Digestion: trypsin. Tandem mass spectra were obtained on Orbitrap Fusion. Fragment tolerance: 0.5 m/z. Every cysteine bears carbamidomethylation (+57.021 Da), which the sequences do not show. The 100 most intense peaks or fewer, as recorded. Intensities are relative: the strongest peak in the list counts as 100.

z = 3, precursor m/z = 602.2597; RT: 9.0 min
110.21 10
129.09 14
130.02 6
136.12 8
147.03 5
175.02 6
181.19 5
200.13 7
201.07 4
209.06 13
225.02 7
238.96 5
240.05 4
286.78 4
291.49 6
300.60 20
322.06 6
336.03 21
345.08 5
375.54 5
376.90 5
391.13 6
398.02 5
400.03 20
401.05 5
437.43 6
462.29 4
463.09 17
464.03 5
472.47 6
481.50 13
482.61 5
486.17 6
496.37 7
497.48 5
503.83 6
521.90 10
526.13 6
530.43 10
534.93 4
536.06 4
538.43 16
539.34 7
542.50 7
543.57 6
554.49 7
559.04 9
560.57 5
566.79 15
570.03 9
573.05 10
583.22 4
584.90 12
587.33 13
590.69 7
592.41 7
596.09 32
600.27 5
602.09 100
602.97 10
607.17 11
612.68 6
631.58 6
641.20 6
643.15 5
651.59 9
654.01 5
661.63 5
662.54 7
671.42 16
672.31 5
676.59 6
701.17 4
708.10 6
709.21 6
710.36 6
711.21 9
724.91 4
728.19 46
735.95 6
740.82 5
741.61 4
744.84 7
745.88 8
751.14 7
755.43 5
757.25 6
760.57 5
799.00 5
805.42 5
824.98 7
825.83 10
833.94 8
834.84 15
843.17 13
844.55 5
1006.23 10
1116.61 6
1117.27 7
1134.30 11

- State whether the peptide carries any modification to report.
  No modification to report.

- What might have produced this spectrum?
  HSTHHAQYDSSSYER (prob. 99%)

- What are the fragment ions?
  y6 = 728.19; prec-H2O 3+ = 596.09; b6 2+ = 336.03; b7 2+ = 400.03; b5 2+ = 300.60; b4 = 463.09; y11 2+ = 671.42; y14 2+ = 834.84; b8 2+ = 481.50; y7 = 843.17; y9 = 1134.30; y14-NH3 2+ or y14-H2O 2+ = 825.83; y8 = 1006.23; y6-NH3 = 711.21; b2 = 225.02; b13 2+ = 751.14; y8 2+ = 503.83; y1 = 175.02; y5 = 641.20; b4 13C = 464.03

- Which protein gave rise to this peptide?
  QKR58E-1 (qkr58E-1, O44435, Drosophila melanogaster), residues 314 to 328.

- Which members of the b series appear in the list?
  b2, b4, b5, b6, b7, b8 and b13.

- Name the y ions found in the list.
  y1, y5, y6, y7, y8, y9, y11 and y14.